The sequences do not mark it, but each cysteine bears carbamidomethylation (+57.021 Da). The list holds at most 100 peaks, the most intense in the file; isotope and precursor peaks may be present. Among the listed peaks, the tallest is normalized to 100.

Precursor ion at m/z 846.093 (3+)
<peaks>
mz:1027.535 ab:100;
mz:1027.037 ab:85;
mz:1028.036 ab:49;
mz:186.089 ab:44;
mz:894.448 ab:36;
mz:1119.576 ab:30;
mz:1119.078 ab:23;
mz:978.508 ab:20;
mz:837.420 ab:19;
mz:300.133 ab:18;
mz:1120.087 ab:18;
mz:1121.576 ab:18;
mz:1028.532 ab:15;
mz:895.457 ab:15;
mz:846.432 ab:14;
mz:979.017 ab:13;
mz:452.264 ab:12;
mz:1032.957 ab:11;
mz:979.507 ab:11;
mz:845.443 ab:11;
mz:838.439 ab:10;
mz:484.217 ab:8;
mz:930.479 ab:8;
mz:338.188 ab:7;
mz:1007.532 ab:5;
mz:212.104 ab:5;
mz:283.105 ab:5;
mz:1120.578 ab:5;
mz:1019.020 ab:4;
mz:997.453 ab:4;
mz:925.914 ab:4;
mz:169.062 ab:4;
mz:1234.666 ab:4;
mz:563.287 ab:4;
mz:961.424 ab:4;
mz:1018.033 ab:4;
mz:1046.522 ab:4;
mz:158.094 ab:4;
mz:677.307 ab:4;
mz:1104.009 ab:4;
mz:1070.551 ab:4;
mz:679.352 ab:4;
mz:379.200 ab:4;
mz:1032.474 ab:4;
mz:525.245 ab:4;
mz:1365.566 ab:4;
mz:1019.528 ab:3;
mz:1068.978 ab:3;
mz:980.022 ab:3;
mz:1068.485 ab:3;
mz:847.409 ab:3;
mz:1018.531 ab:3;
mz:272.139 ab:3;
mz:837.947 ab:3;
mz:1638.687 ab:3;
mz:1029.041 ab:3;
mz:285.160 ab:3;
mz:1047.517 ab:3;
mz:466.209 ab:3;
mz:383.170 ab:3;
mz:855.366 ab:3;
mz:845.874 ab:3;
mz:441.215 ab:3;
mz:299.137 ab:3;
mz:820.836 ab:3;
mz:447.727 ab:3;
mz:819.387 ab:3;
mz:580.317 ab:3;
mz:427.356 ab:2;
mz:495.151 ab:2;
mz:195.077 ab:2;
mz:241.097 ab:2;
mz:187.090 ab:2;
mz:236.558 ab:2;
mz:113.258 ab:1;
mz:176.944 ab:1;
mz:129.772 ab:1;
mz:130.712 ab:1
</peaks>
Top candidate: NANPSPPPSPSQQINLGPSSNPHAK - 99%
Mods: none
Formula: C108H170N34O37
Explained intensity: 78%
Backbone bonds with an ion: 12 of 24
Protein's organism: Homo sapiens
Order not fixed by the main ion series: N1-A2, P7-S9, P10-Q13, P18-N21, P22-K25
Explained peaks: 158.09 is a2, 169.06 is b2-17, 186.09 is b2, 187.09 is b2 M+1, 212.10 is NP internal, 272.14 is a3, 283.11 is b3-17, 285.16 is NLG internal, 299.14 is NPS internal, 300.13 is b3, 338.19 is y3-17, 379.20 is PSPP internal, 441.22 is PSQQ internal, 447.73 is y9^2, 452.26 is y4, 466.21 is b5-18, 484.22 is b5, 563.29 is PSPPPS internal, 837.42 is y8, 837.95 is y16^2, 894.45 is y9, 895.46 is y9 M+1, 978.51 is y19^2, 979.02 is y19^2 M+1, 1007.53 is y10, 1018.03 is y20-18^2, 1018.53 is y20-18^2 M+1, 1027.04 is y20^2, 1027.54 is y20^2 M+1, 1028.04 is y20^2 M+2, 1028.53 is y20^2 M+3, 1070.55 is y21^2, 1119.08 is y22^2, 1119.58 is y22^2 M+1, 1120.09 is y22^2 M+2, 1121.58 is y11, 1234.67 is y12

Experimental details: The origin of the sample is Homo sapiens. Fragment ions were generated by HCD.